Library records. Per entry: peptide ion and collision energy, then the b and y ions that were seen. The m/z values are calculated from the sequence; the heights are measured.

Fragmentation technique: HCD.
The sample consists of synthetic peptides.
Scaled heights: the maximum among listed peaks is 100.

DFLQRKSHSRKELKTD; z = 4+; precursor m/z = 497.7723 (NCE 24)
575.995=100 "y14 3+"
538.301=28 "y13 3+"
585.332=19 "b14 3+"
263.103=10 "b2"
600.820=9 "y10 2+"
557.304=7 "y9 2+"
619.015=7 "b15 3+"
488.775=7 "y8 2+"
495.615=7 "y12 3+"
400.883=6 "y10 3+"
134.045=4 "y1"
625.018=4 "y15 3+"
438.240=3 "b7 2+"
394.724=2 "b6 2+"
376.187=2 "b3"

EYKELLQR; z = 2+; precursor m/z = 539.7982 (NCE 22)
475.277=100 "y7 2+"
658.388=67 "y5"
393.745=59 "y6 2+"
529.346=33 "y4"
786.483=29 "y6"
416.262=20 "y3"
303.178=14 "y2"
175.119=10 "y1"
293.113=6 "b2"
550.251=6 "b4"
663.335=4 "b5"
421.208=4 "b3"
776.419=3 "b6"

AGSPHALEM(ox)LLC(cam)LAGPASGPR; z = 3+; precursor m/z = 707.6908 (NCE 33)
641.337=100 "y7"
712.374=94 "y8"
985.488=55 "y10"
584.315=40 "y6"
825.458=37 "y9"
455.708=35 "b9 2+"
1023.493=30 "b10"
910.409=26 "b9"
512.250=23 "b10 2+"
1136.577=16 "b11"
292.661=12 "y6 2+"
648.807=11 "b12 2+"
634.331=10 "b7"
763.373=9 "b8"
568.792=8 "b11 2+"
175.119=8 "y1"
416.225=8 "y4"
329.193=7 "y3"
521.247=6 "b6"
1098.572=5 "y11"
487.262=4 "y5"
493.248=4 "y10 2+"
1296.608=4 "b12"
321.172=4 "y7 2+"
450.210=3 "b5"
606.332=3 "y12 2+"
313.151=3 "b4"
261.127=3 "b6 2+"
413.233=3 "y9 2+"
216.098=2 "b3"

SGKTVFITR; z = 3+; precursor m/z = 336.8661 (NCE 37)
175.119=100 "y1"
276.167=36 "y2"
389.251=33 "y3"
374.203=10 "b4"
536.319=9 "y4"
273.156=6 "b3"
473.272=4 "b5"
145.061=2 "b2"
635.388=2 "y5"
736.435=2 "y6"
620.340=1 "b6"
237.140=1 "b5 2+"
318.197=1 "y5 2+"
195.129=1 "y3 2+"
367.216=1 "b7 2+"

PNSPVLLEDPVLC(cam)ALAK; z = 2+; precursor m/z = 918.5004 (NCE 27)
299.135=100 "b3"
871.507=94 "y8"
1115.577=82 "y10"
1228.661=72 "y11"
986.534=53 "y9"
608.340=52 "b6"
212.103=52 "b2"
495.256=47 "b5"
1341.745=46 "y12"
721.424=40 "b7"
769.437=36 "y14 2+"
965.494=35 "b9"
1537.866=34 "y14"
812.953=20 "y15 2+"
562.302=19 "y5"
850.467=17 "b8"
218.150=15 "y2"
675.386=14 "y6"
1624.898=14 "y15"
402.271=11 "y4"
147.113=10 "y1"
331.234=8 "y3"
1440.813=6 "y13"
396.188=5 "b4"
1618.851=4 "b15"
1274.699=4 "b12"

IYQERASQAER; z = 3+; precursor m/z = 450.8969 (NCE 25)
537.768=100 "y9 2+"
619.300=97 "y10 2+"
473.739=11 "y8 2+"
277.155=7 "b2"
409.217=2 "y7 2+"
175.119=2 "y1"
375.199=2 "y3"
503.257=1 "y4"
590.289=1 "y5"
661.326=1 "y6"
405.213=1 "b3"
345.682=1 "b5 2+"
304.162=1 "y2"
381.201=1 "b6 2+"

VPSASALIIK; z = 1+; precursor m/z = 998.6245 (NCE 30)
626.351=100 "b7"
739.435=79 "b8"
513.267=35 "b6"
852.519=26 "b9"
486.365=19 "y4"
373.281=13 "y3"
899.556=12 "y9"
557.402=9 "y5"
260.197=8 "y2"
715.471=8 "y7"
644.434=7 "y6"
147.113=6 "y1"
442.230=6 "b5"
802.503=5 "y8"
355.198=5 "b4"

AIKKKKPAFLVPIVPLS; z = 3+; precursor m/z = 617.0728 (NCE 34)
767.516=100 "b14 2+"
316.187=96 "y3"
612.913=95 "b11 2+"
717.982=90 "b13 2+"
661.440=46 "b12 2+"
1224.819=23 "b11"
219.134=14 "y2"
563.379=10 "b10 2+"
106.050=5 "y1"
1125.751=4 "b10"
185.128=3 "b2"
506.837=3 "b9 2+"
415.255=3 "y4"
697.508=3 "b6"
1012.667=2 "b9"
313.223=1 "b3"

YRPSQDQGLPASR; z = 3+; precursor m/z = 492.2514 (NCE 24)
430.241=100 "y4"
932.422=24 "b8"
600.346=24 "y6"
215.624=23 "y4 2+"
466.715=21 "b8 2+"
523.257=19 "b9 2+"
438.204=9 "b7 2+"
320.172=9 "b2"
747.342=7 "b6"
1045.506=7 "b9"
374.175=6 "b6 2+"
632.315=6 "b5"
578.291=4 "y11 2+"
543.325=4 "y5"
333.188=3 "y3"
875.401=3 "b7"
486.249=2 "y9 2+"
843.432=2 "y8"
728.405=2 "y7"
175.119=2 "y1"
316.661=1 "b5 2+"
272.166=1 "y5 2+"
504.257=1 "b4"
262.151=1 "y2"
364.706=1 "y7 2+"
422.220=1 "y8 2+"
417.224=1 "b3"
571.783=1 "b10 2+"

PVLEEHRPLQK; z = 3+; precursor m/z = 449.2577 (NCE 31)
575.322=100 "y9 2+"
624.857=57 "y10 2+"
197.128=29 "b2"
518.780=21 "y8 2+"
389.738=19 "y6 2+"
147.113=16 "y1"
454.259=13 "y7 2+"
536.301=10 "b9 2+"
600.330=9 "b10 2+"
485.308=9 "y4"
907.511=7 "y7"
1036.553=6 "y8"
641.409=5 "y5"
778.468=5 "y6"
310.213=5 "b3"
431.233=5 "b7 2+"
568.298=4 "b5"
275.171=4 "y2"
439.255=2 "b4"